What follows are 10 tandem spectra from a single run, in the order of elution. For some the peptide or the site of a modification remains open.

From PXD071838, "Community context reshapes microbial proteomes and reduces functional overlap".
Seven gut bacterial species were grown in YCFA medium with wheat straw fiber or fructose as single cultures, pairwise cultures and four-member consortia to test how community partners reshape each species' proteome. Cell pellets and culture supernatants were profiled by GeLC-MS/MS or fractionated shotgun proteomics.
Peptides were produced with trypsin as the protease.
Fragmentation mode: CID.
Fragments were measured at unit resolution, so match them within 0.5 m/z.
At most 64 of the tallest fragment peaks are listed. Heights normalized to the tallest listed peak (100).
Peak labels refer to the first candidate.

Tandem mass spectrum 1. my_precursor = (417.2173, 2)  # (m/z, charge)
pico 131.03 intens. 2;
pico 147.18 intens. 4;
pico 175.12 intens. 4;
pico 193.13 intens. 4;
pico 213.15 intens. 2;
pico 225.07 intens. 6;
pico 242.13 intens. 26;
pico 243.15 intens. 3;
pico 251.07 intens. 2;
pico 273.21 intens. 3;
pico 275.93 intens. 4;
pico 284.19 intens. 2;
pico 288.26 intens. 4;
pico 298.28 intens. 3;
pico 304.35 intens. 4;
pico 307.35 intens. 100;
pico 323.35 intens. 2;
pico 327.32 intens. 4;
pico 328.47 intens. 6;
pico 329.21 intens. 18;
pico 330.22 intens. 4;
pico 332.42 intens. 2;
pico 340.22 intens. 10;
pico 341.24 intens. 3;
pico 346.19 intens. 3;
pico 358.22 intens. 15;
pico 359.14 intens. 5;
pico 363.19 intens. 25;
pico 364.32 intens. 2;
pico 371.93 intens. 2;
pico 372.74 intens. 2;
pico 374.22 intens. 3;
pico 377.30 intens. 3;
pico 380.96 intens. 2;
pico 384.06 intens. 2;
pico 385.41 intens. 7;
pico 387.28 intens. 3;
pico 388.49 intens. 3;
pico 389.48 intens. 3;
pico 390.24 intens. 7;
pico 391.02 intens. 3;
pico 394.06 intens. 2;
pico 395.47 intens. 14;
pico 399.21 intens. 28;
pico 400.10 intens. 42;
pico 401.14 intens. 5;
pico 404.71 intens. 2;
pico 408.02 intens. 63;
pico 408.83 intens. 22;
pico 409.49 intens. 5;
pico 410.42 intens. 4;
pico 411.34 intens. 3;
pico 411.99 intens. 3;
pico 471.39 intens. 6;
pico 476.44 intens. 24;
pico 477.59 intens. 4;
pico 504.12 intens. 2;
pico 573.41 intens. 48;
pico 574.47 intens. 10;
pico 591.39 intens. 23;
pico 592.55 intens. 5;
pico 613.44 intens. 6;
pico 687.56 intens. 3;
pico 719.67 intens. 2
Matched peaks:
147.18 y1
340.22 b3-H2O
346.19 y3-NH3
358.22 b3
359.14 b3 isotope
363.19 y3
364.32 y3 isotope
408.02 prec-H2O++
471.39 b4
476.44 y4
477.59 y4 isotope
591.39 y5
592.55 y5 isotope
Suggested sequence: EIDLSEK - 0.80

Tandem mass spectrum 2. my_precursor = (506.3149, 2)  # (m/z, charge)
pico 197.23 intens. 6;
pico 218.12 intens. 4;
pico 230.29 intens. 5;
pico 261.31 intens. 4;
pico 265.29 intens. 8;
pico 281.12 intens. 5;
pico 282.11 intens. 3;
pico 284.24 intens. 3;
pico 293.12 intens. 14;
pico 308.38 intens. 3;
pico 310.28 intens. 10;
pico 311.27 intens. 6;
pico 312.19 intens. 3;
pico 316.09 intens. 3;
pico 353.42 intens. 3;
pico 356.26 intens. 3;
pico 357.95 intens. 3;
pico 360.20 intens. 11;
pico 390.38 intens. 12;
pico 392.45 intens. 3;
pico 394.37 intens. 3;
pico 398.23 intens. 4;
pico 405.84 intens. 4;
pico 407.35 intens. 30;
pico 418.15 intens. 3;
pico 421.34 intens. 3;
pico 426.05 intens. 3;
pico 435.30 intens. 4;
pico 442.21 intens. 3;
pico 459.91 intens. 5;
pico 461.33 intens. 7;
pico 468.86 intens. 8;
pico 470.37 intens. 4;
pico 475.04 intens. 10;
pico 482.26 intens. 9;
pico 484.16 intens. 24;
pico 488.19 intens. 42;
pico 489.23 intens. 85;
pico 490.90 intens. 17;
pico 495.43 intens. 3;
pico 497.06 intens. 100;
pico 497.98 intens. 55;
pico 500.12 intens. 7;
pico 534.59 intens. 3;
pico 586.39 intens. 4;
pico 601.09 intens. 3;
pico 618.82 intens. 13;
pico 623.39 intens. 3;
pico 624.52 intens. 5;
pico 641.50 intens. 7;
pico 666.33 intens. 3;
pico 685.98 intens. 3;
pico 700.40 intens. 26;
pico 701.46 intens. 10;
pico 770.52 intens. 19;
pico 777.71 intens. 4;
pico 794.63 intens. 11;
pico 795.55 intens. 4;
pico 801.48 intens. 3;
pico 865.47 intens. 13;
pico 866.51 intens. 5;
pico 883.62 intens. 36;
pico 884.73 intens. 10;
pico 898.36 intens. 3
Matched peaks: no ion series assigned
Suggested sequence: unassigned

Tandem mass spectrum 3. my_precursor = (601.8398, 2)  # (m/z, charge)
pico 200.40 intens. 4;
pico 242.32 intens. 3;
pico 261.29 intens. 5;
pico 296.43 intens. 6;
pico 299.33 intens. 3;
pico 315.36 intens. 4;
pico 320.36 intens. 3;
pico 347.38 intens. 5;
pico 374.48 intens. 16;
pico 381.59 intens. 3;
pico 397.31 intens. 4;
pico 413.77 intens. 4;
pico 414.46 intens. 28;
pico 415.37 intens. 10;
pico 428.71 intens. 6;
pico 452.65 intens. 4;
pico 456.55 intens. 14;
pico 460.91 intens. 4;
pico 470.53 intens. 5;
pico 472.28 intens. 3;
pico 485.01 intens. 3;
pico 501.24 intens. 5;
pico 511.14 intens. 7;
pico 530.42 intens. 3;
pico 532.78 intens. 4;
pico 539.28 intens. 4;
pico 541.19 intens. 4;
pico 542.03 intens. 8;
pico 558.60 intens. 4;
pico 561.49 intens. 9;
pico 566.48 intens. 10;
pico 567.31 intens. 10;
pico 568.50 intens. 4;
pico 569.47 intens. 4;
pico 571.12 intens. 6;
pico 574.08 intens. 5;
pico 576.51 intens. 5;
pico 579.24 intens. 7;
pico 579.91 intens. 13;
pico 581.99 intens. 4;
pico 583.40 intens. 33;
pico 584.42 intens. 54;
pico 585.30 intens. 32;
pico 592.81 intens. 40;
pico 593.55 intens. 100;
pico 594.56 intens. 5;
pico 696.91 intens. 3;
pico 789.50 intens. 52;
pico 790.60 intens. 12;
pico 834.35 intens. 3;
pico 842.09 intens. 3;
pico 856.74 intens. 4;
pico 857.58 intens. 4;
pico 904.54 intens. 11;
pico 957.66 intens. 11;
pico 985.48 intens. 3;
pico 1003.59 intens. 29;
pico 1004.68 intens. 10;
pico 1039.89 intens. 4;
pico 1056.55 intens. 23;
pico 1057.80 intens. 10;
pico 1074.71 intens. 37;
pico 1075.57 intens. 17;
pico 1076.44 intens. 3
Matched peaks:
299.33 b3
347.38 y3
397.31 b4-NH3
414.46 b4
415.37 b4 isotope
561.49 y5
592.81 prec-H2O++
789.50 y7
790.60 y7 isotope
904.54 y8
957.66 b9
1003.59 y9
1004.68 y9 isotope
1056.55 b10
1074.71 y10
1075.57 y10 isotope
Suggested sequence: KAVDNNTLTVK - 0.90
Calculated mass: 1201.6667 Da
Precursor error: -1.3 ppm
Protein's organism: Butyrivibrio fibrisolvens
Residues whose order the peaks leave open: T7-L8

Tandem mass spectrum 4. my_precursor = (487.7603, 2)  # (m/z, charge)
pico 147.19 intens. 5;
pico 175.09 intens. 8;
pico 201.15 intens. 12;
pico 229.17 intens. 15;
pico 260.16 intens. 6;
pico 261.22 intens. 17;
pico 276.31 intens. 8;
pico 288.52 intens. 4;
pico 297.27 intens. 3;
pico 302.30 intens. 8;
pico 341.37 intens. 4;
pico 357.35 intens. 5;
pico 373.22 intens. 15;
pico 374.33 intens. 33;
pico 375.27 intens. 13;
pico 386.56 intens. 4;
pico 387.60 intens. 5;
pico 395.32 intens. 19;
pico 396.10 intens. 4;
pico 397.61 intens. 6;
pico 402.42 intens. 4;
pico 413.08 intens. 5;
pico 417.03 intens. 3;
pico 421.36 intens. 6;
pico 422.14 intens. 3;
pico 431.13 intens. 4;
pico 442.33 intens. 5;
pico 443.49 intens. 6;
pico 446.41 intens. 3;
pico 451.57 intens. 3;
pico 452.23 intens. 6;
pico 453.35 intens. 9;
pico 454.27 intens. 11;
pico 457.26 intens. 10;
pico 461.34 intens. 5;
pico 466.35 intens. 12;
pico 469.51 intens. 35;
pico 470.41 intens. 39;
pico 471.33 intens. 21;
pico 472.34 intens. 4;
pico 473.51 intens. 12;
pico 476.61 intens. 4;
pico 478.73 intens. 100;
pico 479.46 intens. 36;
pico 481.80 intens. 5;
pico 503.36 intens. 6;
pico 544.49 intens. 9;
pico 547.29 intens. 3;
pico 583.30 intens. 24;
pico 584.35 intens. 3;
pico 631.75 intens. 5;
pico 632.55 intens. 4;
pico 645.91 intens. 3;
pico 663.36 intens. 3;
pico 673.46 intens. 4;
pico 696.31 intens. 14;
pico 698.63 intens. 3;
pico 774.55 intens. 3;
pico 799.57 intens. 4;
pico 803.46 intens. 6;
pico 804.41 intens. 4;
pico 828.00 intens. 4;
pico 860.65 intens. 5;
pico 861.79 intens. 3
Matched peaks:
147.19 y1
201.15 b2
261.22 y2
302.30 b3
357.35 y3-NH3
374.33 y3
473.51 y4
478.73 prec-H2O++
544.49 y5
583.30 b6-H2O
584.35 b6-H2O isotope
673.46 y6
774.55 y7
Suggested sequence: EATEAVINK - 0.90
Calculated mass: 973.5080 Da
Precursor error: -2.0 ppm
Protein's organism: Butyrivibrio fibrisolvens
Residues whose order the peaks leave open: E1-A2

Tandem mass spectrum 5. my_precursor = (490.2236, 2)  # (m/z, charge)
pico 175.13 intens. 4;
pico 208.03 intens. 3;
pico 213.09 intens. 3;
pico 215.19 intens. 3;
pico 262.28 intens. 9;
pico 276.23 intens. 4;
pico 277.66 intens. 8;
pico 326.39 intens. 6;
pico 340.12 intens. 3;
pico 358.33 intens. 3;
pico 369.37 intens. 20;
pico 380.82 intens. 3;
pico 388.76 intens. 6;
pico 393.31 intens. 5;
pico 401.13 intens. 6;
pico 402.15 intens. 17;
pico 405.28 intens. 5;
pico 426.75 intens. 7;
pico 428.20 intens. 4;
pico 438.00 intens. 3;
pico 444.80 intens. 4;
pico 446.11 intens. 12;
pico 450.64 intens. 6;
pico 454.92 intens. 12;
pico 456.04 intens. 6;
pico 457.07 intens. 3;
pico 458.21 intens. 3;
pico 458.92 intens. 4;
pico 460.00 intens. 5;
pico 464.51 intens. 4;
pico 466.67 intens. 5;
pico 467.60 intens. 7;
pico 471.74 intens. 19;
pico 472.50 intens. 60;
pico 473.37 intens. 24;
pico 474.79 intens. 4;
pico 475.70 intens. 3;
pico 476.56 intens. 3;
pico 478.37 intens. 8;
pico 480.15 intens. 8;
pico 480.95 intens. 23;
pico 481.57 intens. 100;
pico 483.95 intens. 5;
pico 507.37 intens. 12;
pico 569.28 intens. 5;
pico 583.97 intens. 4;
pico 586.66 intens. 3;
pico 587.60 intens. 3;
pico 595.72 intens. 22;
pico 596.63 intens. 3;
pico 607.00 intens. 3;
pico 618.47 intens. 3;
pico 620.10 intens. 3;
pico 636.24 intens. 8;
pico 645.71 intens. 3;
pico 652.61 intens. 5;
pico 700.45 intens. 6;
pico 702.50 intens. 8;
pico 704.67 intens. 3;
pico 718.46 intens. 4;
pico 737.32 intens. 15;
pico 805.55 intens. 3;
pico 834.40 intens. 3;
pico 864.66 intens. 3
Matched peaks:
215.19 a2
262.28 y2
369.37 y6++
393.31 y3
473.37 b4
481.57 prec-H2O++
507.37 y4
569.28 b5-H2O
636.24 y5
700.45 b6-H2O
718.46 b6
737.32 y6
Suggested sequence: EITENMDK - 0.80

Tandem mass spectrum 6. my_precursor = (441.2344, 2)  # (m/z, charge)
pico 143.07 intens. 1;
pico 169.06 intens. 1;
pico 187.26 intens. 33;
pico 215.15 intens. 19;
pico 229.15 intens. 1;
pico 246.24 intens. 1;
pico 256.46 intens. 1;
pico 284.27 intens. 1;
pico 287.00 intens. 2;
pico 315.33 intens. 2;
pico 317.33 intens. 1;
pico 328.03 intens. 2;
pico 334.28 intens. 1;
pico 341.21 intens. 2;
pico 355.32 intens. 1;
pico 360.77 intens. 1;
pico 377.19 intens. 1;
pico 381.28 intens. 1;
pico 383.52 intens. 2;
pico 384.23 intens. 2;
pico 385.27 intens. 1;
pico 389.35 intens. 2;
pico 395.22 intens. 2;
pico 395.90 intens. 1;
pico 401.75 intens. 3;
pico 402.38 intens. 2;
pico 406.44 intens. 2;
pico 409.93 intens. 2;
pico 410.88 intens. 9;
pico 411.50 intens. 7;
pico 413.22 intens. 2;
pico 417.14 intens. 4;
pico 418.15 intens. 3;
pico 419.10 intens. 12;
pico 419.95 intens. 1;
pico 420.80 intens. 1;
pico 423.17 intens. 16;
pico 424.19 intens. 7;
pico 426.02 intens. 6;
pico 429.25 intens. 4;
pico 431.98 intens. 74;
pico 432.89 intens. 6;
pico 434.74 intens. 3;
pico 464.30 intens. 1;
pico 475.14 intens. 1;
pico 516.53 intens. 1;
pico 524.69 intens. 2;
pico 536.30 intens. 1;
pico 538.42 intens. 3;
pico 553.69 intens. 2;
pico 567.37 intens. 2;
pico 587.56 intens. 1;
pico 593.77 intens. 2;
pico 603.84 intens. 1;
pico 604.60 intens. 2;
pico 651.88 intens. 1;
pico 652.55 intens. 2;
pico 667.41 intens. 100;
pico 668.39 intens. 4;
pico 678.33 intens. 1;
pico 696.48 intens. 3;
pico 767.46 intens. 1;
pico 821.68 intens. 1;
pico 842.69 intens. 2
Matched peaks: no ion series assigned
Suggested sequence: unassigned

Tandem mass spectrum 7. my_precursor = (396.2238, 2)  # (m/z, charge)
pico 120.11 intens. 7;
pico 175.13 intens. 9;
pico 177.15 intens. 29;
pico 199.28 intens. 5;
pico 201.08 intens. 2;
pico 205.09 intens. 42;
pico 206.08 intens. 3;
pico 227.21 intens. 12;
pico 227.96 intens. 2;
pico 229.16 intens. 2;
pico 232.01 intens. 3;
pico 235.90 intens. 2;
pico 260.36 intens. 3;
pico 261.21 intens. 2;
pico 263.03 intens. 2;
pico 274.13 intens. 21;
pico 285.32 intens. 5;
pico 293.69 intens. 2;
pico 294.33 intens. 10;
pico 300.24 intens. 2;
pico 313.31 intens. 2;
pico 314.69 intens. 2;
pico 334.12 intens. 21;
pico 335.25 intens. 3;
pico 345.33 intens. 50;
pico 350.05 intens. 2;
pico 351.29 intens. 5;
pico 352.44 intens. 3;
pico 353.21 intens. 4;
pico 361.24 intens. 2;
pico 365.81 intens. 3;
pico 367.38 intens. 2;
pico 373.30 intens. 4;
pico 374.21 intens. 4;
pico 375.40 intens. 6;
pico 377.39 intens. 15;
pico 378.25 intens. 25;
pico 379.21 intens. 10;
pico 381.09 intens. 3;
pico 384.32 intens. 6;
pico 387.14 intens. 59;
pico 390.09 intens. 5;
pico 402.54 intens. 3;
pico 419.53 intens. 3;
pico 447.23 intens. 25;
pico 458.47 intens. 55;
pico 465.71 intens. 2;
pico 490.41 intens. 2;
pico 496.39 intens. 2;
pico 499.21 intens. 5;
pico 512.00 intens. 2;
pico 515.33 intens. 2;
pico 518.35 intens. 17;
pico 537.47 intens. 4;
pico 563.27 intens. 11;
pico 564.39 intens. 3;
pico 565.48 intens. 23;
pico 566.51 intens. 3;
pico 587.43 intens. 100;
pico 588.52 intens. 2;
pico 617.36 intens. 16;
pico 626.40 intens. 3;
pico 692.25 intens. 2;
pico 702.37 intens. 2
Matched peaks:
120.11 Imm-F
175.13 y1
177.15 a2
205.09 b2
274.13 y2
294.33 y5++
334.12 b3
345.33 y3
387.14 prec-H2O++
447.23 b4
458.47 y4
518.35 b5
587.43 y5
588.52 y5 isotope
617.36 b6
Suggested sequence: GFEIAVR - 0.95
Calculated mass: 790.4337 Da
Precursor error: -0.9 ppm
Residues whose order the peaks leave open: G1-F2

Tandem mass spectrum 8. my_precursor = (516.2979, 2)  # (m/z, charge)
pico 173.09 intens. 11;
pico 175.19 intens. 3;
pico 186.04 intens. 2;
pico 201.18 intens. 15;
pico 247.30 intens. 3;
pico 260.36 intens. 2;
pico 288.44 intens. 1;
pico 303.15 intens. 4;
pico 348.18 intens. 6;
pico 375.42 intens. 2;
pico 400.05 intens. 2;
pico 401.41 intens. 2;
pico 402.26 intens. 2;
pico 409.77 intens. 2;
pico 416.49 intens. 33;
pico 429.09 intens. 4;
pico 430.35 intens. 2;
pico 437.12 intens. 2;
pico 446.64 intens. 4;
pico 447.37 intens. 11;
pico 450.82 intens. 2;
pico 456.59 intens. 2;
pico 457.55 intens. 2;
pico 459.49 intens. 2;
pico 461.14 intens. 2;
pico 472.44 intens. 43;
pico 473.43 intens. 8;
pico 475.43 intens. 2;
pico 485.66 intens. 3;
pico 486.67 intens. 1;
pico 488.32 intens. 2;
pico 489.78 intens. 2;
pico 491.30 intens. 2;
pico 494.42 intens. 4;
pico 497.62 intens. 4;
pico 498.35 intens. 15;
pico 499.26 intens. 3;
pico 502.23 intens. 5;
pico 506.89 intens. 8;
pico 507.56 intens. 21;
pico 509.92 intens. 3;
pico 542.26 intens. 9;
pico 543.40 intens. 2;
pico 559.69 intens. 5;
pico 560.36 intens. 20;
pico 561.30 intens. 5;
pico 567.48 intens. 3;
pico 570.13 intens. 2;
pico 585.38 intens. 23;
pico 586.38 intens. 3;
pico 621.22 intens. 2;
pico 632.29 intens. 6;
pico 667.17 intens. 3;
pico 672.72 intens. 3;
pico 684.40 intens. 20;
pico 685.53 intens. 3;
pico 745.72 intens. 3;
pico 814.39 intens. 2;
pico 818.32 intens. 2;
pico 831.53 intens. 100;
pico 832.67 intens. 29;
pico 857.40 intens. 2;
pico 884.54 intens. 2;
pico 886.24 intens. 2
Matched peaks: no ion series assigned
Suggested sequence: none found

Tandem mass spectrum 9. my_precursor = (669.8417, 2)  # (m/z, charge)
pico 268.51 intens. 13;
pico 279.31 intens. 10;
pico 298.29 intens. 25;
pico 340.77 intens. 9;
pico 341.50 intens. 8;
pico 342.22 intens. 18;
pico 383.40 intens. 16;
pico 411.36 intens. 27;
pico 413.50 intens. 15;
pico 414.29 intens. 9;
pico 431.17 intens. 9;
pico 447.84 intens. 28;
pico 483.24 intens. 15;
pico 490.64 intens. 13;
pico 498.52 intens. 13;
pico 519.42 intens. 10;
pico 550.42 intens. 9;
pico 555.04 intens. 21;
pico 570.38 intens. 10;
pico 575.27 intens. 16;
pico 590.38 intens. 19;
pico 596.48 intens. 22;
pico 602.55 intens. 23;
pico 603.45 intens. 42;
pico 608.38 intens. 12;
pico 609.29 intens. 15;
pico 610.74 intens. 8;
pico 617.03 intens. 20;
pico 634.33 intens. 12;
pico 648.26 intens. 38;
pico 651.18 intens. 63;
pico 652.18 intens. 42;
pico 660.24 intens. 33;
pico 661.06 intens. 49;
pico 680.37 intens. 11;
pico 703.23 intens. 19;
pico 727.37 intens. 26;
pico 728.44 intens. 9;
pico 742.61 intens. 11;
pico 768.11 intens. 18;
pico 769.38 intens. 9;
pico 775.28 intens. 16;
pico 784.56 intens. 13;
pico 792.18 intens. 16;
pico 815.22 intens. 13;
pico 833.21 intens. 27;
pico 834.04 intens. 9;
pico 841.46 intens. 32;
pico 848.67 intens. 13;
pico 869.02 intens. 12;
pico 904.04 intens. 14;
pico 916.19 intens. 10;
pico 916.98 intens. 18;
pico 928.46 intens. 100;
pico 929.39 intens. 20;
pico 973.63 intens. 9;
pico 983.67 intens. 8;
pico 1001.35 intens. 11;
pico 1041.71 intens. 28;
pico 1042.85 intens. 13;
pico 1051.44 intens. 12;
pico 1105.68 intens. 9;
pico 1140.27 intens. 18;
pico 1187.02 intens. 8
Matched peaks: no ion series assigned
Suggested sequence: unassigned

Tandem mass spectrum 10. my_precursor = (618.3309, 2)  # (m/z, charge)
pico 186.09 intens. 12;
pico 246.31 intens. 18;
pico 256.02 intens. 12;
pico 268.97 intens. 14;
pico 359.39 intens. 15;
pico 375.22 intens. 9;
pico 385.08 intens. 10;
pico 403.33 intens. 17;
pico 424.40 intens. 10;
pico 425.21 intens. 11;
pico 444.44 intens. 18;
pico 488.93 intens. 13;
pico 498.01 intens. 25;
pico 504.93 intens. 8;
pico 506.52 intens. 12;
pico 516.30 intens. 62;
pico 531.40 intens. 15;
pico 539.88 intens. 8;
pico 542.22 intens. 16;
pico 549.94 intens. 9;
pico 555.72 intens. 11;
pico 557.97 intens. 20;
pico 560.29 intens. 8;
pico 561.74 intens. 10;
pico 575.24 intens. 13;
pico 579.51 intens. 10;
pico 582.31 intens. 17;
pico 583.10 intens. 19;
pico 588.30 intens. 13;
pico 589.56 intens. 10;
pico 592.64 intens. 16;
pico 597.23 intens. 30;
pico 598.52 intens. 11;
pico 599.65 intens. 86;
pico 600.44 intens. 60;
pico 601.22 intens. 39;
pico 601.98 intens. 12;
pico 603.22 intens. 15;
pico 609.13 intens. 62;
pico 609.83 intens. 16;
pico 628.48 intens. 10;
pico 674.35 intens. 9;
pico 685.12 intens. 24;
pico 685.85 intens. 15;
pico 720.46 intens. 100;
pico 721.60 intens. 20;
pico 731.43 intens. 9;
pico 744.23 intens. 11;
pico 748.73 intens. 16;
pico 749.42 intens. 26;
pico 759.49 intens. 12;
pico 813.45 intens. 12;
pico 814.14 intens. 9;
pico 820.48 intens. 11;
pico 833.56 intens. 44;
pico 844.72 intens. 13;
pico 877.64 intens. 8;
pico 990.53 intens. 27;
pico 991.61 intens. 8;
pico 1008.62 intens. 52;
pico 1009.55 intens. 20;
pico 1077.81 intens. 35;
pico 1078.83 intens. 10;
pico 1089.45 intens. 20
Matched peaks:
246.31 y2
359.39 y3
375.22 a4
403.33 b4
506.52 y4
516.30 b5
609.13 prec-H2O++
720.46 y6
721.60 y6 isotope
833.56 y7
990.53 b9
991.61 b9 isotope
1077.81 y9
1078.83 y9 isotope
Suggested sequence: SADEIVDFIVK - 0.95
Calculated mass: 1234.6445 Da
Precursor error: +2.2 ppm
Protein's organism: Butyrivibrio fibrisolvens
Residues whose order the peaks leave open: S1-A2, D3-E4, V6-D7, V10-K11